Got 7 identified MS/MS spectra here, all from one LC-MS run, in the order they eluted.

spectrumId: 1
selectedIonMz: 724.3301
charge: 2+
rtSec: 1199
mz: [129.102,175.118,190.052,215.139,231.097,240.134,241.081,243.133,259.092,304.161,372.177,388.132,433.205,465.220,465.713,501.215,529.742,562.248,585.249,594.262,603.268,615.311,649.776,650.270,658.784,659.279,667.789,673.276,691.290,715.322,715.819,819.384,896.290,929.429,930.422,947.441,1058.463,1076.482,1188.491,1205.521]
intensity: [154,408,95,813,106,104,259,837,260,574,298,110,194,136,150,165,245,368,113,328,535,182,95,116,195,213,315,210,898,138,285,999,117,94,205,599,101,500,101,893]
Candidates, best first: {"LEEEQKEEEER": "99%"}
Labelled peaks: 175.12 -> y1, 304.16 -> y2, 433.21 -> y3, 562.25 -> y4, 691.29 -> y5, 819.38 -> y6, 947.44 -> y7, 1076.48 -> y8, 1205.52 -> y9, 603.27 -> y9^2, 667.79 -> y10^2, 243.13 -> b2, 372.18 -> b3, 501.22 -> b4, 673.28 -> y5-H2O, 929.43 -> y7-H2O, 930.42 -> y7-NH3, 465.22 -> y7-H2O^2, 465.71 -> y7-NH3^2, 1058.46 -> y8-H2O, 529.74 -> y8-H2O^2, 1188.49 -> y9-NH3, 594.26 -> y9-H2O^2, 658.78 -> y10-H2O^2, 659.28 -> y10-NH3^2, 215.14 -> a2, 715.32 -> precursor-H2O^2, 715.82 -> precursor-NH3^2, 231.10 -> int EE-CO, 241.08 -> int EE-H2O, 259.09 -> int EE, 388.13 -> int EEE

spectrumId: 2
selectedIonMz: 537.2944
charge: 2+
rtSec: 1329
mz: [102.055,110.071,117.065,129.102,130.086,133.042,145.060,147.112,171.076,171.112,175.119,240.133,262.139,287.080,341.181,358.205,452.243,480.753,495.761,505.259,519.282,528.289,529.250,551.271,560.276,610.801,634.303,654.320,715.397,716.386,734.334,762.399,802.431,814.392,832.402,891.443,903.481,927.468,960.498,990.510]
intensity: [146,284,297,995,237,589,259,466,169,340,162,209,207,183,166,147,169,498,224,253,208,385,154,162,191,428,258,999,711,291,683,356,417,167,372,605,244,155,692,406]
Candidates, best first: {"IGTSPVKEDK": "99%"}
Labelled peaks: 147.11 -> y1, 262.14 -> y2, 519.28 -> y4, 715.40 -> y6, 358.21 -> y6^2, 802.43 -> y7, 903.48 -> y8, 452.24 -> y8^2, 960.50 -> y9, 480.75 -> y9^2, 171.11 -> b2, 927.47 -> b9, 129.10 -> y1-H2O, 130.09 -> y1-NH3, 341.18 -> b4-H2O, 528.29 -> precursor-H2O^2, 102.06 -> imm E
Probable second peptide in the scan: GSC(+57.02)STEVEKETQEK, 3+, precursor 537.91. Ions: 145.06 -> b2, 505.26 -> y4, 634.30 -> y5, 762.40 -> y6, 891.44 -> y7, 990.51 -> y8

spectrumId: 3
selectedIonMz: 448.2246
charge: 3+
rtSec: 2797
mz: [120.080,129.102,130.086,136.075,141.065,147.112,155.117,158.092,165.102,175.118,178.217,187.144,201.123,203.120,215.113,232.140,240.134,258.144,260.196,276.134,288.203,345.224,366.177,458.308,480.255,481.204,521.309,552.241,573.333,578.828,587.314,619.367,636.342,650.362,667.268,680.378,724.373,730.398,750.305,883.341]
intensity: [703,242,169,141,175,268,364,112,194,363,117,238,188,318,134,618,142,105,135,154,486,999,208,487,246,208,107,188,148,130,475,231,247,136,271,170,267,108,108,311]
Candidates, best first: {"VMGSLMHPSDLR": "90%"}
Labelled peaks: 175.12 -> y1, 288.20 -> y2, 587.31 -> y5, 724.37 -> y6, 158.09 -> y1-NH3, 203.12 -> a2

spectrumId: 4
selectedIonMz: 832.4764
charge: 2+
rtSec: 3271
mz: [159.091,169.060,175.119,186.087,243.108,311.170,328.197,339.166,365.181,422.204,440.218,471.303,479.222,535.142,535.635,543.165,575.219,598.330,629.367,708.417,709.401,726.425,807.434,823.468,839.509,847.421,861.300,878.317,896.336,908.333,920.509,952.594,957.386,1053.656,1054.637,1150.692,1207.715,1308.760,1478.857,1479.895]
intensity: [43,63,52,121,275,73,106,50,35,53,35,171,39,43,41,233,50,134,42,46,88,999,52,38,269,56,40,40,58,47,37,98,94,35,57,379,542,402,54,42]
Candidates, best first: {"GQGLTGPTLLPGTPARK": "99%"}
Labelled peaks: 471.30 -> y4, 629.37 -> y6, 726.43 -> y7, 839.51 -> y8, 952.59 -> y9, 1150.69 -> y11, 1207.72 -> y12, 1308.76 -> y13, 1478.86 -> y15, 186.09 -> b2, 243.11 -> b3, 708.42 -> y7-H2O, 709.40 -> y7-NH3, 169.06 -> b2-NH3, 339.17 -> b4-NH3, 807.43 -> b9-H2O, 823.47 -> precursor-H2O^2

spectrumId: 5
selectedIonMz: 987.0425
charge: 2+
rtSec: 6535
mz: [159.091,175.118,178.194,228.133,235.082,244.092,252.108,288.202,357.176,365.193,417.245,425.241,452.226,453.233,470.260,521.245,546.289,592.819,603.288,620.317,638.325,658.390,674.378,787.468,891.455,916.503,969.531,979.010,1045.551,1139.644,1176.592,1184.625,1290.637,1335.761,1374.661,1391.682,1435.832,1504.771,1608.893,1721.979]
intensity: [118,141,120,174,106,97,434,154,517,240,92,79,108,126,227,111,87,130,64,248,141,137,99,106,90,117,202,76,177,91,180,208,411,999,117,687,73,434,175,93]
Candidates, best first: {"NHLSSVPVGLPVDLQELR": "99%"}
Labelled peaks: 175.12 -> y1, 288.20 -> y2, 417.25 -> y3, 658.39 -> y5, 969.53 -> y8, 1139.64 -> y10, 1335.76 -> y12, 1608.89 -> y15, 1721.98 -> y16, 252.11 -> b2, 365.19 -> b3, 452.23 -> b4, 638.33 -> b6, 235.08 -> b2-NH3, 521.25 -> b5-H2O, 620.32 -> b6-H2O, 357.18 -> int DLQ, 425.24 -> int LPVD

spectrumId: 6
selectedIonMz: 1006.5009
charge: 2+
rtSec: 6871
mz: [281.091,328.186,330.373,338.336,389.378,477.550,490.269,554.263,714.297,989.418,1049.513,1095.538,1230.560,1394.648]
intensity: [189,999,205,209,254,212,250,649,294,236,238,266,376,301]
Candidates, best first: {"LDVLINNAGIFQC(+57.02)PYM(+15.99)K": "90%"}
Labelled peaks: 554.26 -> y4, 714.30 -> y5, 989.42 -> y7, 1230.56 -> y10, 328.19 -> b3, 490.27 -> y4-CH4SO, 1394.65 -> y12-CH4SO

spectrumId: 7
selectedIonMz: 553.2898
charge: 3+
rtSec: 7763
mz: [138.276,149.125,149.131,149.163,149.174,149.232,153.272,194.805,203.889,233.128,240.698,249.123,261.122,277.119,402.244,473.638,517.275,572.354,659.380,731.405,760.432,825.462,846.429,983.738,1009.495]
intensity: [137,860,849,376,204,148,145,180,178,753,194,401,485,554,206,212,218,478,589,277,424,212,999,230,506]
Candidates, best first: {"FEIPYFTTSGIQVR": "90%"}
Labelled peaks: 402.24 -> y3, 572.35 -> y5, 659.38 -> y6, 760.43 -> y7, 277.12 -> b2, 249.12 -> a2

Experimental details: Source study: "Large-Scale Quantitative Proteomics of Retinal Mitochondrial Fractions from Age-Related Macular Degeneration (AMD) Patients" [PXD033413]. The biological material was derived from Homo sapiens. Sample conditions: material: retinal pigment epithelium, organelle-enriched fraction; clinical group: early AMD (Minnesota Grading System stage 2). Protein cleavage by trypsin. Analysis was carried out on Orbitrap Fusion Lumos.